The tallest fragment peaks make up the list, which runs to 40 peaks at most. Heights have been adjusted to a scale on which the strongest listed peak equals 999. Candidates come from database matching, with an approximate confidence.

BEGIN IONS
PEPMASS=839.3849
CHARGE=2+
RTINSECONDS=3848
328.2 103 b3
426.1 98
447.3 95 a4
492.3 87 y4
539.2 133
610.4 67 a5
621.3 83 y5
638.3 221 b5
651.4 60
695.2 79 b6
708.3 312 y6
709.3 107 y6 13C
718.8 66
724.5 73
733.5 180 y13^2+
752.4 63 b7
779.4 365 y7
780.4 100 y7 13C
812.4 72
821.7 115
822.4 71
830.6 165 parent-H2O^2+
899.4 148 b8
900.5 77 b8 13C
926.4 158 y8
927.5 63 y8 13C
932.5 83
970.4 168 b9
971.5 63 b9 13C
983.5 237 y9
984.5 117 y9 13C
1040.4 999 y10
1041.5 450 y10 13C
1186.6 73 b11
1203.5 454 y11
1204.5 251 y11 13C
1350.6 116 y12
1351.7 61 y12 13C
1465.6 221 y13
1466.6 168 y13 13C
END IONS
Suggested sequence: LVDFYGGFASEDETK (99%)
Elemental formula: C76H108N16O27
Calculated monoisotopic mass: 1676.7570 Da
Error: -1.0 ppm
Intensity explained: 88%
Bond coverage: 10 of 14
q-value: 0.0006
From protein: Threonine synthase (SAMN02745229_03734, A0A1M6EI46)
Measured neutral mass: 1676.755 Da

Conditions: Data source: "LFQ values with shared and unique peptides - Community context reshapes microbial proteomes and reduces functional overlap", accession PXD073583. Synthetic consortia of gut-derived bacteria were grown as single cultures, pairwise cultures and four-member communities in YCFA medium with wheat straw fiber or fructose as the carbon source. Proteomes of cell pellets and supernatants were profiled to test how community partners, versus carbon source, shape each species' protein abundance and functional overlap. Experimental condition: medium: YCFA medium. The protease here was trypsin. The method of fragmentation was CID. Fragment masses are of low resolution, good to about 0.5 m/z.